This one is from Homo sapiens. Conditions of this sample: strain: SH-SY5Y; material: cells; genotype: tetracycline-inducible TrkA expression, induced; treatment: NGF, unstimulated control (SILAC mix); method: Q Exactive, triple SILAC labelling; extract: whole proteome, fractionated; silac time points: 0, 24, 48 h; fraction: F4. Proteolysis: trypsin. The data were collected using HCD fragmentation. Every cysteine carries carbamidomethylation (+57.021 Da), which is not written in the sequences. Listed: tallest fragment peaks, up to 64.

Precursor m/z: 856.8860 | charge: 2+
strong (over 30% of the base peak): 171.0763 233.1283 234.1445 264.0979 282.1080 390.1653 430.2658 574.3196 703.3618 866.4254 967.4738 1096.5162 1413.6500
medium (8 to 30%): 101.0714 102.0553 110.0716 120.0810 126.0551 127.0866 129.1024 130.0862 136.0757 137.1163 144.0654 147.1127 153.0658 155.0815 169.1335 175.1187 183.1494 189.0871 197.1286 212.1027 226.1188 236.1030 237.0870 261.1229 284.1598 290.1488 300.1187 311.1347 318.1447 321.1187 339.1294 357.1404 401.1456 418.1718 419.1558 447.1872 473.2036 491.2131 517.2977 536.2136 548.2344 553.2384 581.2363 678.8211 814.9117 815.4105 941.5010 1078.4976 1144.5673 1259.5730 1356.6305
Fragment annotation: y1 +K = 147.1127 | y2 +S = 234.1445 | y4 +PV = 430.2658 | y5 +S = 517.2977 | y6 +G = 574.3196 | y7 +E = 703.3618 | y8 +Y = 866.4254 | y9 +T = 967.4738 | y10 +E = 1096.5162 | y11 +Y = 1259.5730 | y12 +P = 1356.6305 | y12++ = 678.8211 | y13 +G = 1413.6500 | b2 +(+42.01)-EQ = 300.1187 | b3 +G = 357.1404 | y1-H2O = 129.1024 | y1-NH3 = 130.0862 | y10-H2O = 1078.4976 | b2-H2O = 282.1080 | b3-H2O = 339.1294 | a1 = 144.0654 | int. GP-CO = 127.0866 | int. GP = 155.0815 | int. PV-CO = 169.1335 | int. PV = 197.1286 | int. PY-CO = 233.1283 | int. PY = 261.1229 | int. SPV = 284.1598 | int. GPY = 318.1447 | int. PYE = 390.1653 | int. GPYE = 447.1872 | int. PYET = 491.2131 | imm(Q) = 101.0714 | imm(E) = 102.0553 | imm(Y) = 136.0757
Leading candidate: (+42.01)-EQGPYETYEGSPVSK
Assignment confidence: firm
Modified residues: acetylation on the N-terminus
Elemental formula: C75H109N17O29
Calculated monoisotopic mass: 1711.7577 Da
Mass error: -0.2 ppm
Protein: Ribonucleoside-diphosphate reductase large subunit (RRM1, P23921)
Stretches of unproven order: E1-Q2, P12-V13